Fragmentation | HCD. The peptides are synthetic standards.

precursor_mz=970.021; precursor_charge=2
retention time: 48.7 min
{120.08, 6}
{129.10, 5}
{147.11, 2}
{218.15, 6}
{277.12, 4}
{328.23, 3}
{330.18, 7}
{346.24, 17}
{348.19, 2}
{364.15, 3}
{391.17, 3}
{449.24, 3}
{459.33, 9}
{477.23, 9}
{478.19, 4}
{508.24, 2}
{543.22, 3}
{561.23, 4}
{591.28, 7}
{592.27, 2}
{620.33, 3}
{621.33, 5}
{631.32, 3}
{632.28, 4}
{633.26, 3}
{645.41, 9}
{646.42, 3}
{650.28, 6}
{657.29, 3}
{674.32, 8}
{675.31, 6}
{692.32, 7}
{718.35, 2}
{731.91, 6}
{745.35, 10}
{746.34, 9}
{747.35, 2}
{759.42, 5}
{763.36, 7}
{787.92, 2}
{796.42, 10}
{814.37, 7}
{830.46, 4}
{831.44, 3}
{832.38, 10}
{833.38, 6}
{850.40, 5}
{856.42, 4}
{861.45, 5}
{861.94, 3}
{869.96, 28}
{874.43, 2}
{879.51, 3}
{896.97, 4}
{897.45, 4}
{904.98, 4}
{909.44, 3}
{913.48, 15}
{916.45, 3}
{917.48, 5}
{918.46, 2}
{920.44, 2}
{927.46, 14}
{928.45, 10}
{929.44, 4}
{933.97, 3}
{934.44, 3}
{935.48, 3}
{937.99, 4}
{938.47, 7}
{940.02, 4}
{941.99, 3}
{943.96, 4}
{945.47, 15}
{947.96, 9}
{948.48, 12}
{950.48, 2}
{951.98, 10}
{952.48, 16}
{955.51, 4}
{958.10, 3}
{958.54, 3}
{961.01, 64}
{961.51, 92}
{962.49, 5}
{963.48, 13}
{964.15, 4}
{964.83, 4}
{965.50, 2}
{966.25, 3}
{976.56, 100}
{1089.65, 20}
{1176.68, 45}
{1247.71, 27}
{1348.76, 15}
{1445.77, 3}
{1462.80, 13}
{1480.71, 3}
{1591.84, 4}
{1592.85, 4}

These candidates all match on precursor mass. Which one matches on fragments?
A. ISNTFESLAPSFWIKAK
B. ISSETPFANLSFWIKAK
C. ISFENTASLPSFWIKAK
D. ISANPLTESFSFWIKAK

C, namely ISFENTASLPSFWIKAK.

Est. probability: 0.99
Peaks accounted for:
ion	m/z
Imm-F	120.08
y_1-18	129.10
y_1	147.11
y_2	218.15
internal FE	277.12
y_3-18	328.23
b_3-18	330.18
y_3	346.24
b_3	348.19
internal SFE	364.15
a_4	449.24
y_4	459.33
b_4	477.23
internal SFEN	478.19
b_5	591.28
internal PSFWI	631.32
y_5	645.41
b_6-18	674.32
b_6-17	675.31
b_6	692.32
y_13^2	731.91
b_7-18	745.35
b_7-17	746.34
internal PSFWIK	759.42
b_7	763.36
y_14-17^2	787.92
y_14^2	796.42
b_8-18	832.38
b_8-17	833.38
b_8	850.40
b_15^2	861.45
y_15^2	869.96
y_7	879.51
b_16^2	896.97
y_16^2	913.48
a_9	935.48
b_9-18	945.47
y_8-18	958.54
parent-18^2	961.01
parent-17^2	961.51
b_9	963.48
y_8	976.56
y_9	1089.65
y_10	1176.68
y_11	1247.71
y_12	1348.76
y_13-17	1445.77
y_13	1462.80
b_13	1480.71
y_14	1591.84
y_14 M+1	1592.85